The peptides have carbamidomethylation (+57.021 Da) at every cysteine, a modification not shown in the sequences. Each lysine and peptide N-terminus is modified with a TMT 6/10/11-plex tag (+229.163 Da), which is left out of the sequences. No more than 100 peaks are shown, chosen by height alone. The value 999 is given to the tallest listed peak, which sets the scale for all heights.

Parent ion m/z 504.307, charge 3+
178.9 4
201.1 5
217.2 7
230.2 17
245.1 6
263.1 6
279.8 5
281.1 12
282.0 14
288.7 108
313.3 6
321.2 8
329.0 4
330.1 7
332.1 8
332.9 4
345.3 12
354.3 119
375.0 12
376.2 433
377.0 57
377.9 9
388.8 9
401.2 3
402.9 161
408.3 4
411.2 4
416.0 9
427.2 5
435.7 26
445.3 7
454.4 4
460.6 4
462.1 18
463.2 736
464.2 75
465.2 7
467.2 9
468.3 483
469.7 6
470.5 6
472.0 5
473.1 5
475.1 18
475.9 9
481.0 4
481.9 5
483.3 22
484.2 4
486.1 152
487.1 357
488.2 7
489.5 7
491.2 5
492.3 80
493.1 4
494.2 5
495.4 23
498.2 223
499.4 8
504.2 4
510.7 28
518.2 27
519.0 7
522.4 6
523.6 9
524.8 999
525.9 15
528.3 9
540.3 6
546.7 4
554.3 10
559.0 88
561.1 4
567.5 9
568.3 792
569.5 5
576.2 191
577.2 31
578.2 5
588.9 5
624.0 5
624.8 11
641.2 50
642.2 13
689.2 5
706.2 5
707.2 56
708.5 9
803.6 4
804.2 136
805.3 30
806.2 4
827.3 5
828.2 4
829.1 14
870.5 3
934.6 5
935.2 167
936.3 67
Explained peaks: {"288.7": "y3++", "354.3": "y4++", "376.2": "y1", "377.0": "y1 isotope", "402.9": "b5++", "435.7": "y5++", "463.2": "y2", "464.2": "y2 isotope", "468.3": "b6++", "483.3": "y6-H2O++", "492.3": "y6++", "498.2": "prec-H2O+++", "524.8": "b7++", "559.0": "b8-H2O++ or y3-NH3", "568.3": "b8++", "576.2": "y3", "577.2": "y3 isotope", "641.2": "b4", "642.2": "b4 isotope", "707.2": "y4", "804.2": "b5", "805.3": "b5 isotope", "935.2": "b6", "936.3": "b6 isotope"}
Interpretation: IGQLYMISK, near certain
Elemental formula: C64[13C]8H121N13[15N]2O17S; Intensity explained: 83%; Bond coverage: 6 of 8; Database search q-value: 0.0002; Protein: Cytoplasmic phosphatidylinositol transfer protein 1 (Pitpnc1, Q8K4R4); Measured neutral mass: 1509.899 Da; Residues the ladder does not order: I1-Q3

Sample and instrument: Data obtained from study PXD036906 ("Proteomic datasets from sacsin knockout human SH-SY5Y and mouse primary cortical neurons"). Sample source (organism): Mus musculus. Cleavage enzyme: trypsin. Dissociation method: CID. The fragment scans are low resolution (about ±0.5 m/z).